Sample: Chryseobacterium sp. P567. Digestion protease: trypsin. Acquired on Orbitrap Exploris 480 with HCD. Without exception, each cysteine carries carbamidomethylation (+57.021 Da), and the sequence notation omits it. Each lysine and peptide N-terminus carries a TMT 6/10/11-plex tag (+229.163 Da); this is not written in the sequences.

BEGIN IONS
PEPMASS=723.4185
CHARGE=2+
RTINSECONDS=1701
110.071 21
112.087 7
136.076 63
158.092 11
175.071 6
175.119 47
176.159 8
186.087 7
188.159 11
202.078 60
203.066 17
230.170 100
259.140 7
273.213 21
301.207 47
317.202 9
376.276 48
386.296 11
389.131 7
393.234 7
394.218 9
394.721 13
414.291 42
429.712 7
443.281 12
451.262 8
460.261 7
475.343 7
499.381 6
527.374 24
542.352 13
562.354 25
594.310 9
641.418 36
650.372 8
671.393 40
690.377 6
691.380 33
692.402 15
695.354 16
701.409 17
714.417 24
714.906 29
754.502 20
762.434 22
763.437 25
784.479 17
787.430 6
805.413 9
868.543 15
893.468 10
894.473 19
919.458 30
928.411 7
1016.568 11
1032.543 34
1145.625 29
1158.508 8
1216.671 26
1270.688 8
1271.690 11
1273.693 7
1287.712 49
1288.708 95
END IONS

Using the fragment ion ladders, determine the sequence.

The precursor is at m/z 723.4185, its charge is 2+, and its neutral mass is 1444.822 Da.

The y-ion series, read from the C-terminus, with a start of 19.018 (water plus a proton):
y1 175.119: +156.101 = R
y ion 805.413: +630.294 = a gap of unknown composition
y ion 919.458: +114.045 = N
y ion 1032.543: +113.085 = L/I
y ion 1145.625: +113.082 = L/I
From the final y ion to the whole peptide (MH+): 300.20 = A with the terminal +229.16

The b-ion series, read from the N-terminus, with a start of 1.007 (one proton):
b1 301.207: +300.200 = A with the terminal +229.16
b2 414.291: +113.084 = L/I
b3 527.374: +113.083 = L/I
b4 641.418: +114.044 = N
b5 754.502: +113.084 = L/I
b6 868.543: +114.041 = N

From b 868.543, y 175.119 and the neutral mass: 403.17 = a gap of unknown composition

These steps get as far as ALLNLN<gap 403.17>R, leaving the gaps open. Each L may be isoleucine.

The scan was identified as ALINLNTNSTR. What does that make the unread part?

TNST accounts for the 403.17 gap (calc. 403.170).
The whole peptide comes to 1444.820 Da, against 1444.822 measured.

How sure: firm, 99%
Fragment ions:
ion	m/z
whole tag	230.170
y1	175.119
b1	301.207
b2	414.291
b4	641.418
y9	1032.543
y8	919.458
parent-NH3²⁺	714.906
y10	1145.625
b3	527.374
parent-H2O²⁺	714.417
a1	273.213
b5	754.502
b6	868.543
a2	386.296
y1-NH3	158.092
y7	805.413
y2-NH3	259.140
immonium R-NH3	112.087
a3	499.381